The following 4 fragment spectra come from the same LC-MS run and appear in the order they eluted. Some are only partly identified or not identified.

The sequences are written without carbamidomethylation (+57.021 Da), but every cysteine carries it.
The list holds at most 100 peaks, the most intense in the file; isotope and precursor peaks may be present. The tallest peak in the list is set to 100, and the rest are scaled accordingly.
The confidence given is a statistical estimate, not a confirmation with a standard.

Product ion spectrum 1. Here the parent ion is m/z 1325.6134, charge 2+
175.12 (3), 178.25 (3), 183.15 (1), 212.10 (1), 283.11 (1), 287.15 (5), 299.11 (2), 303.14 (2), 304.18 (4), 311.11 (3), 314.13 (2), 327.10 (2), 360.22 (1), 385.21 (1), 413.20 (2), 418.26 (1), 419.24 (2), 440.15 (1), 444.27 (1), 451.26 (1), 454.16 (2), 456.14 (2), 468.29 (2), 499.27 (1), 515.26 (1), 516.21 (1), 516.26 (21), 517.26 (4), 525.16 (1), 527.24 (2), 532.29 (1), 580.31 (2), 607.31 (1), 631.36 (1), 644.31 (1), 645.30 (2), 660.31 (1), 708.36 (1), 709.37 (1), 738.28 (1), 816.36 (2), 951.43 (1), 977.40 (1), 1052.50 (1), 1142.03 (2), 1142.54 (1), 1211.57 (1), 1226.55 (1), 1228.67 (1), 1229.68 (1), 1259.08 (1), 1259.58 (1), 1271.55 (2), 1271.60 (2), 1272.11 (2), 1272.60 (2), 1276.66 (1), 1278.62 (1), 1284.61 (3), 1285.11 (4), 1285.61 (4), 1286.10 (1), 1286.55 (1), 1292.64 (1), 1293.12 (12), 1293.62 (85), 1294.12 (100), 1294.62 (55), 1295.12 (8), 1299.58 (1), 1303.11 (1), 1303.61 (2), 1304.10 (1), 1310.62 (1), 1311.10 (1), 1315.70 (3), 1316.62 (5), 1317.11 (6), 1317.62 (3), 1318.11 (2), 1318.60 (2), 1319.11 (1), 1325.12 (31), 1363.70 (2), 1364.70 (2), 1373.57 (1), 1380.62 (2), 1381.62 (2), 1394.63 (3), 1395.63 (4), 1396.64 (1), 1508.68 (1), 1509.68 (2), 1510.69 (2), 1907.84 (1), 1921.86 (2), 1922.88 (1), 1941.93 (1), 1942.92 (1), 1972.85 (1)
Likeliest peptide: FRPN(+0.98)EGNYYESPVATASAYPLM(+15.99)R
P(correct): 0.65
Close rivals: FRPN(+0.98)EGNYYESPVATASAYP(+15.99)LMR, 0.15
These differ only in where the modification sits.
Ions assigned, taking the likeliest candidate:
175.12: y1
532.29: y4
1292.64: y12
304.18: b2
516.26: b4
645.30: b5
816.36: b7
1271.55: b10
468.29: y4-CH4SO
515.26: y4-NH3
631.36: y5-CH4SO
1228.67: y12-CH4SO
1315.70: y13-CH4SO
1941.93: y18-CH4SO
287.15: b2-NH3
1293.62: precursor-CH4SO 2+
1316.62: precursor-H2O 2+
314.13: int(ESP)
413.20: int(ESPV)
517.26: b4 iso1
1229.68: y12-CH4SO iso1
1294.12: precursor-CH4SO 2+ iso1
1294.62: precursor-CH4SO 2+ iso2
1295.12: precursor-CH4SO 2+ iso3
1317.11: precursor-H2O 2+ iso1
1317.62: precursor-H2O 2+ iso2
1942.92: y18-CH4SO iso1

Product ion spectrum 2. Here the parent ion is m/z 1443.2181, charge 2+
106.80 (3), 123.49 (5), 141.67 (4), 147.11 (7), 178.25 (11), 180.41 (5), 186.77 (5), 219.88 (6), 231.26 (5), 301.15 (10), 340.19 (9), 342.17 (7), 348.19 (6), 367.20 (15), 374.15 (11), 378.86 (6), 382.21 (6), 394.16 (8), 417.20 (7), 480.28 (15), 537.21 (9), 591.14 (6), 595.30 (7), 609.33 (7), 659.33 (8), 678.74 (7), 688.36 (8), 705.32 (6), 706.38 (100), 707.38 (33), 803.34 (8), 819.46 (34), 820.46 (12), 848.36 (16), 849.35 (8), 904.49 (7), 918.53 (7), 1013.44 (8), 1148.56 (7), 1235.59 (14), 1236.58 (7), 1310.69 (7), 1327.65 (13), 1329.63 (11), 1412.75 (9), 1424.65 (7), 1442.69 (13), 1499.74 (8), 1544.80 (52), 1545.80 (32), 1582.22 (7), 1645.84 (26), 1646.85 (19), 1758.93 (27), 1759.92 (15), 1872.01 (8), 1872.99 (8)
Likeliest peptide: MNQYETVFILTPVLSDEQMKEAVAK via the M+1 peak
P(correct): 0.90
Ions assigned:
147.11: y1
904.49: y8
1148.56: y10
1235.59: y11
1544.80: y14
1645.84: y15
1758.93: y16
1872.01: y17
374.15: b3
537.21: b4
1013.44: b8
848.36: b7-H2O
849.35: b7-NH3
348.19: int(TVF)
394.16: int(YET)
1545.80: y14 iso1
1646.85: y15 iso1
1759.92: y16 iso1

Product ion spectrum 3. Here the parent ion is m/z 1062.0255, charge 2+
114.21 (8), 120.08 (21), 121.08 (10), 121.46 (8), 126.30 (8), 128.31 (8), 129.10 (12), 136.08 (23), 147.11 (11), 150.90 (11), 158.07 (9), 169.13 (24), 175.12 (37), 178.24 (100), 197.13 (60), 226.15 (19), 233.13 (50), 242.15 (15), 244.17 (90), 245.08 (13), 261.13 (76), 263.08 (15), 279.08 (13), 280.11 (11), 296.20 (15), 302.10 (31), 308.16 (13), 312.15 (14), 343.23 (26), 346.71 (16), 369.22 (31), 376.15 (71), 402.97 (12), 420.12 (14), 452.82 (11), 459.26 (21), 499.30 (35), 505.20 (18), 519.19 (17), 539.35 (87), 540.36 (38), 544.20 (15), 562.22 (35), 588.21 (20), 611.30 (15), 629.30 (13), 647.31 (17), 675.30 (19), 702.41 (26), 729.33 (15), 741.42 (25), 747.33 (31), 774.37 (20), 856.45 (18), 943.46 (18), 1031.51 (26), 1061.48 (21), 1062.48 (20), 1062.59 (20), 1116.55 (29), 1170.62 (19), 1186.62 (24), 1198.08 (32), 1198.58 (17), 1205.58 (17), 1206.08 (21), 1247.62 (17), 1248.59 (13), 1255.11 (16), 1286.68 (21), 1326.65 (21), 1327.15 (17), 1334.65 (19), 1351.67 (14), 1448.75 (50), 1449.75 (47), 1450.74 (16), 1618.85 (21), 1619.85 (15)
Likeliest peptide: not identified

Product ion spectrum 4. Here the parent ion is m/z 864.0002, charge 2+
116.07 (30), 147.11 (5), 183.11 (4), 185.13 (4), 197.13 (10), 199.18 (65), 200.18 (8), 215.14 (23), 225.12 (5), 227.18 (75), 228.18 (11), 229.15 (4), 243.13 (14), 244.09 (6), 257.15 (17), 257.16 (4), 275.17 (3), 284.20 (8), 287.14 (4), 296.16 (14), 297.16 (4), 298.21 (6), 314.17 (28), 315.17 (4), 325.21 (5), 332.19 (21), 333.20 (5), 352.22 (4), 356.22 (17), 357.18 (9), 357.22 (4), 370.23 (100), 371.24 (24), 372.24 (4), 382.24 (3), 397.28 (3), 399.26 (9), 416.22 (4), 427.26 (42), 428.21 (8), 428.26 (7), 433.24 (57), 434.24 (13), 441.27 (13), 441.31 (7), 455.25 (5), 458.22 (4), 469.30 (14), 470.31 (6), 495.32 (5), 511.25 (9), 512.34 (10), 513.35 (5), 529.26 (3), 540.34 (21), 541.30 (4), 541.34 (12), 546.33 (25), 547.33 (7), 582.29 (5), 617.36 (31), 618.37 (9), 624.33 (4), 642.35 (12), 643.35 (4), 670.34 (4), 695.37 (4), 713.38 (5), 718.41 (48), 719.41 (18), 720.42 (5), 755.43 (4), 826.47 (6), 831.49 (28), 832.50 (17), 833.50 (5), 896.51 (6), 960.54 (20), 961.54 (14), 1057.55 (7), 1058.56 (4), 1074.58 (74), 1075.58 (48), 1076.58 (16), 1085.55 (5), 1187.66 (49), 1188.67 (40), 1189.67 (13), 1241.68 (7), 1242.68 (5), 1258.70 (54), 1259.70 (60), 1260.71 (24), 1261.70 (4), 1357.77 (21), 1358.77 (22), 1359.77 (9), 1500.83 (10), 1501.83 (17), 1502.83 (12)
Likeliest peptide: IIE(+14.02)VAINEITAITGQK
P(correct): 0.90
Ions assigned:
147.11: y1
275.17: y2
332.19: y3
433.24: y4
546.33: y5
617.36: y6
718.41: y7
831.49: y8
960.54: y9
1074.58: y10
1187.66: y11
1258.70: y12
1357.77: y13
1500.83: y14
227.18: b2
370.23: b3
469.30: b4
540.34: b5
896.51: b8
257.16: y2-H2O
416.22: y4-NH3
1057.55: y10-NH3
1241.68: y12-NH3
352.22: b3-H2O
199.18: a2
441.31: a4
512.34: a5
185.13: int(AI)
197.13: int(IT-H2O)
215.14: int(IT)
225.12: int(E(+14.02)V-H2O)
229.15: int(IE(+14.02)-CO)
243.13: int(E(+14.02)V)
244.09: int(NE)
257.15: int(IE(+14.02))
284.20: int(VAI)
287.14: int(TGQ)
296.16: int(E(+14.02)VA-H2O)
314.17: int(E(+14.02)VA)
356.22: int(IE(+14.02)V)
357.18: int(INE)
399.26: int(ITAI)
427.26: int(IE(+14.02)VA)
428.21: int(AINE)
458.22: int(NEIT)
200.18: a2 iso1
228.18: b2 iso1
297.16: int(E(+14.02)VA-H2O) iso1
315.17: int(E(+14.02)VA) iso1
333.20: y3 iso1
357.22: int(IE(+14.02)V) iso1
371.24: b3 iso1
372.24: b3 iso2
428.26: int(IE(+14.02)VA) iso1
434.24: y4 iso1
470.31: b4 iso1
513.35: a5 iso1
541.34: b5 iso1
547.33: y5 iso1
618.37: y6 iso1
719.41: y7 iso1
720.42: y7 iso2
832.50: y8 iso1
833.50: y8 iso2
961.54: y9 iso1
1058.56: y10-NH3 iso1
1075.58: y10 iso1
1076.58: y10 iso2
1188.67: y11 iso1
1189.67: y11 iso2
1242.68: y12-NH3 iso1
1259.70: y12 iso1
1260.71: y12 iso2
1358.77: y13 iso1
1359.77: y13 iso2
1501.83: y14 iso1
1502.83: y14 iso2

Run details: Sample from Prevotella intermedia ATCC 25611 = DSM 20706. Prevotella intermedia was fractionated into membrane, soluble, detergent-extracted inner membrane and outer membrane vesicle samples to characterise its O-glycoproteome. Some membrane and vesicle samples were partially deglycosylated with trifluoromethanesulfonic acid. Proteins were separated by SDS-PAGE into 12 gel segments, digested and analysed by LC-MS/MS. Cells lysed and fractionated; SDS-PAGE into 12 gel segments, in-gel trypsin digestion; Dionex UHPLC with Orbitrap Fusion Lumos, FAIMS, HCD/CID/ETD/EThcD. Sample conditions: strain: ATCC 25611. Digest: trypsin. The mass spectrometer used for acquisition was Orbitrap Fusion Lumos.